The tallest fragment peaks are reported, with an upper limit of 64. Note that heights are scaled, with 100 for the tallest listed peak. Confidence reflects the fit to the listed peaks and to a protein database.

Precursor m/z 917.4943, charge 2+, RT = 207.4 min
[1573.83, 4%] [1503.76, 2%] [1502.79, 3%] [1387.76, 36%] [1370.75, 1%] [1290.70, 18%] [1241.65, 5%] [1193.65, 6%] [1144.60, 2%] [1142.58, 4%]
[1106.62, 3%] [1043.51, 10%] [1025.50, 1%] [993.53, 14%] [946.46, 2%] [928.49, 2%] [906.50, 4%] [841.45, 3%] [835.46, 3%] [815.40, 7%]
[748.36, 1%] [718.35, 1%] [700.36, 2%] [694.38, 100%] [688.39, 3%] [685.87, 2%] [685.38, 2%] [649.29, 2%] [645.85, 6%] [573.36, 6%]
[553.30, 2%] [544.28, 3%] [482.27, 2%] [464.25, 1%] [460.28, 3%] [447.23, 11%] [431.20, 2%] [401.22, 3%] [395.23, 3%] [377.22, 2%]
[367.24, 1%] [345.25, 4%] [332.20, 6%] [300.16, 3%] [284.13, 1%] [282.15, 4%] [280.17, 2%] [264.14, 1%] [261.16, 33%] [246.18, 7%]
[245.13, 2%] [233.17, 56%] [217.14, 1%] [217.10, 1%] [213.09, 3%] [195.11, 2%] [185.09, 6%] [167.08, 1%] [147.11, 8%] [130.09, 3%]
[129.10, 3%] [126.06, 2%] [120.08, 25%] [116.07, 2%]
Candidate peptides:
1) FIADPPSISAFDLDVVK (99%)
Chemical formula: C86H132N18O26; Theoretical neutral mass: 1832.9560 Da; Precursor mass error: +9.8 ppm; Bonds covered: 15 of 16; From protein: Splicing factor 3A subunit 1 (SF3A1, Q15459); Residues: 152-168; Organism: Homo sapiens; Precursor neutral mass: 1832.974 Da; Order not shown by the fragments: F1-I2
Interpreted peaks: 120.08 (imm(F)) | 129.10 (y1-18) | 130.09 (y1-17) | 147.11 (y1) | 167.08 (int(PS-18)) | 185.09 (int(PS)) | 195.11 (int(PP)) | 213.09 (int(DP)) | 233.17 (a2) | 246.18 (y2) | 261.16 (b2) | 264.14 (int(PPS-18)) | 282.15 (int(PPS)) | 284.13 (int(ADP)) | 300.16 (int(IAD)) | 332.20 (b3) | 345.25 (y3) | 395.23 (int(PPSI)) | 447.23 (b4) | 460.28 (y4) | 482.27 (int(PPSIS)) | 544.28 (b5) | 553.30 (int(PPSISA)) | 573.36 (y5) | 645.85 (y12^2) | 685.38 (y13-18^2) | 685.87 (y13-17^2) | 688.39 (y6) | 694.38 (y13^2) | 835.46 (y7) | 841.45 (b8) | 906.50 (y8) | 928.49 (b9) | 993.53 (y9) | 1106.62 (y10) | 1193.65 (y11) | 1290.70 (y12) | 1387.76 (y13) | 1502.79 (y14) | 1573.83 (y15)

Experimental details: The sample was taken from Homo sapiens. Sample details: method: Q Exactive, LC-MS/MS. Acquired with HCD fragmentation.